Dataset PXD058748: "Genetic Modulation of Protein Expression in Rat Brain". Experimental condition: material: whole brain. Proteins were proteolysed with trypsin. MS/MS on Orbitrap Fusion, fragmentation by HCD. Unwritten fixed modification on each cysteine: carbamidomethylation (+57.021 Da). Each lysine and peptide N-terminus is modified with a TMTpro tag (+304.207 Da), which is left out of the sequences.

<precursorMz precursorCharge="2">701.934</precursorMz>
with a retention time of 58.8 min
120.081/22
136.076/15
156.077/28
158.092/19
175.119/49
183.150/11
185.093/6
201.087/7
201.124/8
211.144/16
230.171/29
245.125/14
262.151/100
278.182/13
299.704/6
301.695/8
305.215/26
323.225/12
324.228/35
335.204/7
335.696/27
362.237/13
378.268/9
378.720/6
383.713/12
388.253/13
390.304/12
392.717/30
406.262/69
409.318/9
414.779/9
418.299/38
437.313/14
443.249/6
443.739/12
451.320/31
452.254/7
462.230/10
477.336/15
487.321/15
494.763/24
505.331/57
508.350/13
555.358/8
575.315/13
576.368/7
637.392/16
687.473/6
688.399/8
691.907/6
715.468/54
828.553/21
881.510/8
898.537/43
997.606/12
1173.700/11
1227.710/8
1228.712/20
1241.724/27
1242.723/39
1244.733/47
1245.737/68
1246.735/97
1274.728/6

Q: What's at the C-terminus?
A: R (arginine).

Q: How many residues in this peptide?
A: It has 10 residues.

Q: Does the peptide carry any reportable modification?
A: No modifications to list.

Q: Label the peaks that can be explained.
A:
175.12,y1
262.15,y2
462.23,y4
575.32,y5
688.40,y6
898.54,y8
997.61,y9
406.26,b1
505.33,b2
715.47,b4
828.55,b5
158.09,y1-NH3
245.13,y2-NH3
335.70,y6-H2O 2+
881.51,y8-NH3
487.32,b2-H2O
378.27,a1
477.34,a2
687.47,a4
324.23,internal-PLL
437.31,internal-PLLL
508.35,internal-PLLLA
637.39,internal-PLLLAE
305.22,intact tag

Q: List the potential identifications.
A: TVPLLLAESR - 99%

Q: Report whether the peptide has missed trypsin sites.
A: None were missed.

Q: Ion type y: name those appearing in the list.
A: y1, y2, y4, y5, y6, y8 and y9.

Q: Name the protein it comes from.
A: Vacuolar protein sorting 13 homolog C (Vps13c, A0A8I5ZMR7), residues 2267 to 2276.